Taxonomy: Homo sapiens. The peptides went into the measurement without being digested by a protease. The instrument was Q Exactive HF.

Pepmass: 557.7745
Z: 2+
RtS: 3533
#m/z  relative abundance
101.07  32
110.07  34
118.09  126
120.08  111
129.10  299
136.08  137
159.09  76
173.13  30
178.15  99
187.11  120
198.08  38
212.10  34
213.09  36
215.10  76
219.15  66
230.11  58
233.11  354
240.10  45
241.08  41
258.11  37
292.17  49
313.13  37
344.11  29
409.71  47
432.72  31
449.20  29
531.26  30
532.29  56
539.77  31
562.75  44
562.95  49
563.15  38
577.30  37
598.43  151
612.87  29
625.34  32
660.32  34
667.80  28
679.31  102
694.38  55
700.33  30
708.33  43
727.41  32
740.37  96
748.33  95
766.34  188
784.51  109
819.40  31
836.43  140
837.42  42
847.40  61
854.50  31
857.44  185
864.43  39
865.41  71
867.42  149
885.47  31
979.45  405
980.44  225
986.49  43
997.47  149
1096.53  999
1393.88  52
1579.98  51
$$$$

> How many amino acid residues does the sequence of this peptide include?
9 residues.

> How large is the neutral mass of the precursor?
Taking the proton mass 1.00728 off the m/z and then multiplying by 2 gives 1113.534 Da.

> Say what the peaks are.
118.09 is y1, 233.11 is y2, 694.38 is y6, 857.44 is y7, 986.49 is y8, 258.11 is b2, 997.47 is b8, 215.10 is y2-18, 240.10 is b2-18, 241.08 is b2-17, 531.26 is b4-18, 679.31 is b5-17, 766.34 is b6-17, 864.43 is b7-18, 865.41 is b7-17, 432.72 is b7-18^2+, 979.45 is b8-18, 980.44 is b8-17, 101.07 is a1, 230.11 is a2, 187.11 is int. SV, 292.17 is int. YK, 449.20 is int. FSVD, 120.08 is immonium F, 136.08 is immonium Y

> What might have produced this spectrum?
QEYKFSVDV, 0.99

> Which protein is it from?
U5 small nuclear ribonucleoprotein 200 kDa helicase (SNRNP200, O75643), residues 2118 to 2126.

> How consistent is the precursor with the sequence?
By calculation the m/z is 557.7744, which means an error of +0.2 ppm.

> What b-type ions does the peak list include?
b2 and b8.

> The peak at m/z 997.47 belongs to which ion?
The signal at m/z 997.47 corresponds to b8, namely the first 8 residues (QEYKFSVD), charge 1+.